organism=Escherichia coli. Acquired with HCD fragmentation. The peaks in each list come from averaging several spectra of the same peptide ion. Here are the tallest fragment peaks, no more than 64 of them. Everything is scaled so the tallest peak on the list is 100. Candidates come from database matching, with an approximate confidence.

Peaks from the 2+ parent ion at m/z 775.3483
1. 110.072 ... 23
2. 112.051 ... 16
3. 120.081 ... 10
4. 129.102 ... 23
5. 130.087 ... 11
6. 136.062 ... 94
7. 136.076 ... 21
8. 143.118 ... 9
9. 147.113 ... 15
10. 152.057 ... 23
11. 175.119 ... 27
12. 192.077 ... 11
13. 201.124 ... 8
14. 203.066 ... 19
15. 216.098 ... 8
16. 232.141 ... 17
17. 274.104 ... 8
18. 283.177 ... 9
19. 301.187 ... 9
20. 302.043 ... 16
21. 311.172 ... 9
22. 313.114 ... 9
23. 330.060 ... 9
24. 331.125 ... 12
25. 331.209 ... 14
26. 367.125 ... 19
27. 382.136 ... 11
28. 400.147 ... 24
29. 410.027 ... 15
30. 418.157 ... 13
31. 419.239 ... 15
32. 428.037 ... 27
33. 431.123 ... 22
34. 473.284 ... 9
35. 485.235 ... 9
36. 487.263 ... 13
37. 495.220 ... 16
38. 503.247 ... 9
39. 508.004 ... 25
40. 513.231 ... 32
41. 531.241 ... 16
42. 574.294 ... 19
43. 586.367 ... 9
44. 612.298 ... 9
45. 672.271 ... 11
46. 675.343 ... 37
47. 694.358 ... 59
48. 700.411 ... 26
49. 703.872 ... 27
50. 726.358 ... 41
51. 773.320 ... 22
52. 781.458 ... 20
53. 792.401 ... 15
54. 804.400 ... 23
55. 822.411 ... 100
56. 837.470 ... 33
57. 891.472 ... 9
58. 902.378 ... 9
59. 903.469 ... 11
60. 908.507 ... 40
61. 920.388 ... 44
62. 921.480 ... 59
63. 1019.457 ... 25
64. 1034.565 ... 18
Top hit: SDAGSLVFTSSS[Phospho]VGR
Est. probability: 60%
Next best: SDAGSLVFTSS[Phospho]SVGR 35%; SDAGSLVFTS[Phospho]SSVGR 5%
Same sequence; the site is what is uncertain.
Protein match: Uncharacterized oxidoreductase YciK (yciK, P31808)
Residues: 142-156
Interpreted peaks for the leading candidate: imm. F = 120.081, y1 = 175.119, internal SL = 201.124, b2 = 203.066, internal AGS = 216.098, y2 = 232.141, b3 = 274.104, b4-H2O = 313.114, b4 = 331.125, y3 = 331.209, b5-H2O = 400.147, b5 = 418.157, y5-H3PO4 = 487.263, a6 = 503.247, b6-H2O = 513.231, b6 = 531.241, y6-H3PO4 = 574.294, b7-H2O = 612.298, y6 = 672.271, y7-H3PO4 = 675.343, p-H3PO4(2+) = 726.358, y7 = 773.320, y8-H3PO4 = 822.411, y8-H2O = 902.378, y8 = 920.388, y9-H3PO4 = 921.480, y9 = 1019.457, y10-H3PO4 = 1034.565